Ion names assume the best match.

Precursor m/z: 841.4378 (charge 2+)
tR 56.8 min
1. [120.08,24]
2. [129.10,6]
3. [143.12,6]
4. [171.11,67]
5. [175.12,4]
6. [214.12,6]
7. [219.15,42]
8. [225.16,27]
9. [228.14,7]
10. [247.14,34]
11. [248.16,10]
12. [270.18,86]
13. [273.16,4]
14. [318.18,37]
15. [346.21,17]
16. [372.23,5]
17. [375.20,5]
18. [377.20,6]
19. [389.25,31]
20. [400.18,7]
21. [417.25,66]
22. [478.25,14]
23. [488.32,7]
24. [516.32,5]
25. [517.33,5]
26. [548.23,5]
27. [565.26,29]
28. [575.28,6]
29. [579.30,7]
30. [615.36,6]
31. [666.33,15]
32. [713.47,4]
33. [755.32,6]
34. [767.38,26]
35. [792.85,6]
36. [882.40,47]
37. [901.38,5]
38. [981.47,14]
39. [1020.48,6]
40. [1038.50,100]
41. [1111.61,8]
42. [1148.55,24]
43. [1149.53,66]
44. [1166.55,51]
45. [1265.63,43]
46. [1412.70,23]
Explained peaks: y(2) (248.16); y(3) (377.20); y(4) (478.25); y(5) (579.30); y(6) (666.33); y(7) (767.38); y(8) (882.40); y(9) (981.47); y(10) (1038.50); y(11) (1166.55); y(12) (1265.63); y(13) (1412.70); b(2) (171.11); b(3) (270.18); b(4) (417.25); b(5) (516.32); y(1)-H2O (129.10); y(10)-H2O (1020.48); y(11)-H2O (1148.55); y(11)-NH3 (1149.53); a(2) (143.12); a(4) (389.25); a(5) (488.32); int(VF-CO) (219.15); int(VQ) (228.14); int(VF) (247.14); int(AVF) (318.18); int(VFV) (346.21); int(FVQ) (375.20); int(QGVD) (400.18); imm. F (120.08)
Putative peptide: VAVFVQGVDTSTTETK
Assignment confidence: almost certain
Also possible: none
PTMs: none | Formula: C73H120N18O27 | Calculated mass: 1680.8570 Da | Precursor mass error: +2.4 ppm | Explained intensity: 88% | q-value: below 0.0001 | Protein match: CCT-theta (LOC101262749, A0A3Q7EJA6) | Residues: 237-252

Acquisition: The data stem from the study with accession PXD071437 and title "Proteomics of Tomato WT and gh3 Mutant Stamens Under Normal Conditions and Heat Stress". Origin (species): Solanum lycopersicum. Conditions of this sample: strain: Micro-Tom; material: stamens from 10 mm floral buds. The proteins had been digested by trypsin. Source instrument: Q Exactive.